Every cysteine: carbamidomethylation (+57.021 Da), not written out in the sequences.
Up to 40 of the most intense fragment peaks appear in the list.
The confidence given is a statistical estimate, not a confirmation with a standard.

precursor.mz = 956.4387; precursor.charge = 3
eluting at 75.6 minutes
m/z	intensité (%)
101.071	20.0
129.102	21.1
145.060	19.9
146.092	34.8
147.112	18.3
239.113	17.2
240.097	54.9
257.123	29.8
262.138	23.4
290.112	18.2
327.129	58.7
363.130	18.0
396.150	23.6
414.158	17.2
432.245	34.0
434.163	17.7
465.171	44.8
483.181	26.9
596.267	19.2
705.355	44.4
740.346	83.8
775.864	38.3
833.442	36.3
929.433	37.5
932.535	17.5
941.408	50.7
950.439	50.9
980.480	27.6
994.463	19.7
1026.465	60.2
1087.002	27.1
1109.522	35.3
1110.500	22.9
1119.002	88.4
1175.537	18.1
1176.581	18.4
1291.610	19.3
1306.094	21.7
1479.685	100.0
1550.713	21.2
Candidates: {"QQSSSIGQGLGQM[+15.9949]EEDEDVKSWGLDK": "almost certain"}
Chemical formula: C118H187N33O48S
Calculated monoisotopic mass: 2866.2927 Da
Mass error: +0.5 ppm
Matched intensity: 57%
Measured neutral mass: 2866.294 Da
Fragment ions: 147.112 = y1 +K | 262.138 = y2 +D | 432.245 = y4 +GL | 705.355 = y6 +SW | 833.442 = y7 +K | 1176.581 = y10 +EDV | 1291.610 = y11 +D | 941.408 = y16++ | 1026.465 = y18++ +GL | 1119.002 = y20++ +GQ | 1175.537 = y21++ +I | 1306.094 = y24++ +SSS | 257.123 = b2 +QQ | 129.102 = y1-H2O | 994.463 = y18-CH4SO++ | 1087.002 = y20-CH4SO++ | 1110.500 = y20-NH3++ | 239.113 = b2-H2O | 240.097 = b2-NH3 | 327.129 = b3-NH3 | 414.158 = b4-NH3 | 101.071 = a1 | 950.439 = parent-H2O+++

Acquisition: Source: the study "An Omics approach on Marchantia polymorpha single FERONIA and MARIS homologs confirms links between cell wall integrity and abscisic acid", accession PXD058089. The biological source of the sample is Marchantia polymorpha. Conditions of this sample: run type: fraction series; material: thallus with rhizoids; pooled conditions: Tak-1, Tak-2, Mpfer-1, Mpmri-1; extract: strong cation exchange fractionation; fraction: SCX fraction 6. Peptides were produced with trypsin as the protease. Instrument: Q Exactive Plus (fragmentation by HCD).